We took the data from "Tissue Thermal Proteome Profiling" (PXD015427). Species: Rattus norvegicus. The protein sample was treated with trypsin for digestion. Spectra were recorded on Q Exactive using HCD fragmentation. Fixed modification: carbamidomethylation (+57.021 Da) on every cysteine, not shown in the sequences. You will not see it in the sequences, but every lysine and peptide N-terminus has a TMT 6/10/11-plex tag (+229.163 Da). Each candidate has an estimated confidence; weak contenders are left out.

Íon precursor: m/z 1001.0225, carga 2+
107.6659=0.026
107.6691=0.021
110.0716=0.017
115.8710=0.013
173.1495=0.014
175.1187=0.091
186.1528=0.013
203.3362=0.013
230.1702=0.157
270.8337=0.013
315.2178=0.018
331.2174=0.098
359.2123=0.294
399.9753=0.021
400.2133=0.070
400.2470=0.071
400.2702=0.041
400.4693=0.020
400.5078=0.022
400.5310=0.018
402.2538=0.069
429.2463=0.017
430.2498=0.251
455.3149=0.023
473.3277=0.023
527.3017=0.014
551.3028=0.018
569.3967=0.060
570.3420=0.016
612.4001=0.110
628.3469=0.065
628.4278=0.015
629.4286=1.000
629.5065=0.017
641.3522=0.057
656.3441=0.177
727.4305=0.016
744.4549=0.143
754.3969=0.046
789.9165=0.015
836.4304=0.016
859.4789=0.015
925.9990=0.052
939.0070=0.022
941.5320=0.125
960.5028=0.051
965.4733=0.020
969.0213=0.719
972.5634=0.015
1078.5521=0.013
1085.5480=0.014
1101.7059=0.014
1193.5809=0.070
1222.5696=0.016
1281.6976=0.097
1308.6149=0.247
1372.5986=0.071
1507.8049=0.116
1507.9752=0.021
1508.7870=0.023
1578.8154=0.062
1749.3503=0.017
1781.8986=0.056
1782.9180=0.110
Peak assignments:
  175.12 y1 +R
  629.43 y3 +PK
  744.45 y4 +D
  859.48 y5 +D
  972.56 y6 +L
  551.30 y7++ +E
  359.21 b1 +E
  430.25 b2 +A
  527.30 b3 +P
  656.34 b4 +E
  612.40 y3-NH3
  727.43 y4-NH3
  1281.70 y9-CH4SO
  836.43 b6-CH4SO
  965.47 b7-CH4SO
  1193.58 b9-CH4SO
  1308.61 b10-CH4SO
  331.22 a1
  402.25 a2
  628.35 a4
  969.02 precursor-CH4SO++
  455.31 int. PK
  570.34 int. DPK
  230.17 whole tag
Assignment: EAPEPM(ox)ELDDPKR
Assignment confidence: 99%
Next best: -
Mods: oxidation on M6 | Molecular formula: C80[13C]8H143N19[15N]2O29S | Theoretical neutral mass: 2000.0290 Da | Explained intensity: 72% | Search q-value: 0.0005 | Order not shown by the fragments: P5-M6, P11-K12